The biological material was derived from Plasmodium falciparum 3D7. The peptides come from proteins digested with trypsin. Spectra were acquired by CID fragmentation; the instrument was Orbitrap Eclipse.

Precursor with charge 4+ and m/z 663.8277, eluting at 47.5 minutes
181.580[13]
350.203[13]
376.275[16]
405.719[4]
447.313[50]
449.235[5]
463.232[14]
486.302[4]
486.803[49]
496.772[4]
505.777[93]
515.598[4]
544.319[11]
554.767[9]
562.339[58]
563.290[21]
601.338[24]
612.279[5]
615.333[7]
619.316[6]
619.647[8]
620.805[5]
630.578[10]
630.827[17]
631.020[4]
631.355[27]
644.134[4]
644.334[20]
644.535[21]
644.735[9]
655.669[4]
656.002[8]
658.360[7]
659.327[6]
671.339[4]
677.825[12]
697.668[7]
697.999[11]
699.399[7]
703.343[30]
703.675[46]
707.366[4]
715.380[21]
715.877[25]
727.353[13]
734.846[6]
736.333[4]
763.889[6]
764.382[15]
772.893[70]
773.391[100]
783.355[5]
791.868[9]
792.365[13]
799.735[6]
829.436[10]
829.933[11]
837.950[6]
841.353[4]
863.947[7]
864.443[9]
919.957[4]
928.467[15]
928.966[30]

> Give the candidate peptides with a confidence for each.
[TMT6plex]-RK[TMT6plex]NDNNNDDIS[Phospho]EHDAK[TMT6plex]
Match confidence: confident

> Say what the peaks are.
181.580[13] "unassigned"
350.203[13] "y4++"
376.275[16] "y1"
405.719[4] "y5-H2O++"
447.313[50] "y2"
449.235[5] "y6-H3PO4++"
463.232[14] "unassigned"
486.302[4] "unassigned"
486.803[49] "b4++"
496.772[4] "unassigned"
505.777[93] "y7-H3PO4++"
515.598[4] "b9+++"
544.319[11] "unassigned"
554.767[9] "y7++"
562.339[58] "y3"
563.290[21] "y8-H3PO4++"
601.338[24] "unassigned"
612.279[5] "y8++"
615.333[7] "unassigned"
619.316[6] "unassigned"
619.647[8] "unassigned"
620.805[5] "y9-H3PO4++"
630.578[10] "unassigned"
630.827[17] "unassigned"
631.020[4] "unassigned"
631.355[27] "unassigned"
644.134[4] "unassigned"
644.334[20] "unassigned"
644.535[21] "unassigned"
644.735[9] "unassigned"
655.669[4] "unassigned"
656.002[8] "unassigned"
658.360[7] "unassigned"
659.327[6] "p-H2O++++"
671.339[4] "unassigned"
677.825[12] "y10-H3PO4++"
697.668[7] "unassigned"
697.999[11] "unassigned"
699.399[7] "y4"
703.343[30] "unassigned"
703.675[46] "unassigned"
707.366[4] "unassigned"
715.380[21] "b8++"
715.877[25] "b8++ iso1"
727.353[13] "unassigned"
734.846[6] "y11-H3PO4++"
736.333[4] "unassigned"
763.889[6] "b9-H2O++"
764.382[15] "b9-NH3++"
772.893[70] "b9++"
773.391[100] "b9++ iso1"
783.355[5] "unassigned"
791.868[9] "y12-H3PO4++"
792.365[13] "y12-H3PO4++ iso1"
799.735[6] "unassigned"
829.436[10] "b10++"
829.933[11] "b10++ iso1"
837.950[6] "unassigned"
841.353[4] "unassigned"
863.947[7] "b11-H3PO4++"
864.443[9] "b11-H3PO4++ iso1"
919.957[4] "unassigned"
928.467[15] "b12-H3PO4++"
928.966[30] "b12-H3PO4++ iso1"

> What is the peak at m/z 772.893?
m/z 772.893: b9++, the first 9 residues (RKNDNNNDD), charge 2+.

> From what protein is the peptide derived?
Transcription elongation factor SPT5, putative (PF3D7_0610900, C6KSV4), residues 32 to 47.